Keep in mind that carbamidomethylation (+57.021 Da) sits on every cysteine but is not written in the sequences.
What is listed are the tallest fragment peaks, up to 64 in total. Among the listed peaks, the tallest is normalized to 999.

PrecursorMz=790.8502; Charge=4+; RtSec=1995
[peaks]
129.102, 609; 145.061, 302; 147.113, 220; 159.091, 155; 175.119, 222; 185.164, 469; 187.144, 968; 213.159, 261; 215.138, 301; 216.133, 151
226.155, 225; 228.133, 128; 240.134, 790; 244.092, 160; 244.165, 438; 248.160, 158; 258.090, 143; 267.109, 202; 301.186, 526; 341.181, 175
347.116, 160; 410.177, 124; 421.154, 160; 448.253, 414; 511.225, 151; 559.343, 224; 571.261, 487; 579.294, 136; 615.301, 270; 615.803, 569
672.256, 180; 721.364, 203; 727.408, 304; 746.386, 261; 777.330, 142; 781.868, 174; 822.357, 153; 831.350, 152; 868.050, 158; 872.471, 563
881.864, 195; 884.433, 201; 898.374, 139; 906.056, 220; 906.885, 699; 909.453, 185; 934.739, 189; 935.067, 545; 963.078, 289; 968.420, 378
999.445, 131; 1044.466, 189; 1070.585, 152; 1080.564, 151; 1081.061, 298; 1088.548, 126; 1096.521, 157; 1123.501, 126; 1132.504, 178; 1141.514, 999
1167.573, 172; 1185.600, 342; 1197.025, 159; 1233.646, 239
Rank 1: (carb)-TLTSGGHAEHEGKPYCNHPCYAAMFGPK
Posterior probability: 99%
Formula: C136H198N40O42S3 | Intensity explained: 49% | Protein: Cysteine-rich protein 1 (CRIP1, P50238) | Residues: 37-64 | Organism: Homo sapiens | Order taken from the database: S4-A8, H10-E11, G12-K13, P14-H18
What each peak is: y1 (147.113) | y2 (244.165) | y3 (301.186) | y4 (448.253) | y5 (579.294) | y7 (721.364) | y8 (884.433) | y9 (1044.466) | y10 (1141.514) | y10^2 (571.261) | y15^2 (906.885) | y17^2 (999.445) | y19^2 (1132.504) | y20^2 (1197.025) | y25^3 (934.739) | y26^3 (968.420) | b1 (145.061) | y1-H2O (129.102) | y2-H2O (226.155) | y15-NH3^2 (898.374) | y19-H2O^2 (1123.501) | b2-H2O (240.134) | b3-H2O (341.181) | int PYC (421.154) | int PYCNH (672.256) | y25^3 13C (935.067)
Likely co-fragmented peptide: VIAENKFGLSKPSEPSEPTITK (3+), giving b2 (213.159) | y2 (248.160) | y5 (559.343) | y8 (872.471) | y10 (1088.548) | y11 (1185.600)

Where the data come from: The sample under study is from Homo sapiens. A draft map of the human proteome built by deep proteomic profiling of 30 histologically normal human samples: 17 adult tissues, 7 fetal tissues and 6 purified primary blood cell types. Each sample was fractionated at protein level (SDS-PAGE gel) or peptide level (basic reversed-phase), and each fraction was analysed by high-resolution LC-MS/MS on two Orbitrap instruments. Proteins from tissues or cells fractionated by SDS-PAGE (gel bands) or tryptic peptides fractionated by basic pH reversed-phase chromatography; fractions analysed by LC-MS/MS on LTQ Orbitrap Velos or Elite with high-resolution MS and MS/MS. Experimental condition: clinical group: histologically normal; time: fetal; material: heart; extract: basic reversed-phase peptide fractionation; method: basic reversed-phase fractionation, LTQ Orbitrap Elite; fraction: 05. The peptides come from proteins digested with trypsin. These are HCD spectra.